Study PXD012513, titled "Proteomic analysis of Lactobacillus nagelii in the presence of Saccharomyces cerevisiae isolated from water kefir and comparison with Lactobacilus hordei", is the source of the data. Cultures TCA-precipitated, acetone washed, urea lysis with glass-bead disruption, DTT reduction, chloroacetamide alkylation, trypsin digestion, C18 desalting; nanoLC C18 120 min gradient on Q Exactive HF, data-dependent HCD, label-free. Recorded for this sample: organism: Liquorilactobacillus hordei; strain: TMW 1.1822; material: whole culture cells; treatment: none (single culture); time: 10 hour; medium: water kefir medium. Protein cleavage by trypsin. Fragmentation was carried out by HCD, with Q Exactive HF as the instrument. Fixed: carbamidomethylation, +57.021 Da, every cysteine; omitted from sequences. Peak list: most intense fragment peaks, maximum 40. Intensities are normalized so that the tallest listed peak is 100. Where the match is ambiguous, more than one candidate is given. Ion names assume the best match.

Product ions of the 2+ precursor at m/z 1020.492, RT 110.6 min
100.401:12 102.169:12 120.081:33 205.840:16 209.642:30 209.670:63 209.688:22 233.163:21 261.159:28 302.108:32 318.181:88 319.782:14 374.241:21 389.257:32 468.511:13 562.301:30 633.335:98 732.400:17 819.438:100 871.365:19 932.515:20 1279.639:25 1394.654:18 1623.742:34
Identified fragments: {"imm. F": 120.081, "a2": 233.163, "b2": 261.159, "b3": 318.181, "y3": 374.241, "y5": 562.301, "y6": 633.335, "y7": 732.400, "y8": 819.438, "y9": 932.515, "y12": 1279.639, "y13": 1394.654, "y15": 1623.742}
Top hit: LFGVDNDDTMLSVAGMNLK 0.99
Explained intensity: 67%
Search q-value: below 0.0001
Protein match: SAM-dependent methyltransferase (BSQ49_08265, A0A3Q8CKK2)
Precursor neutral mass: 2038.969 Da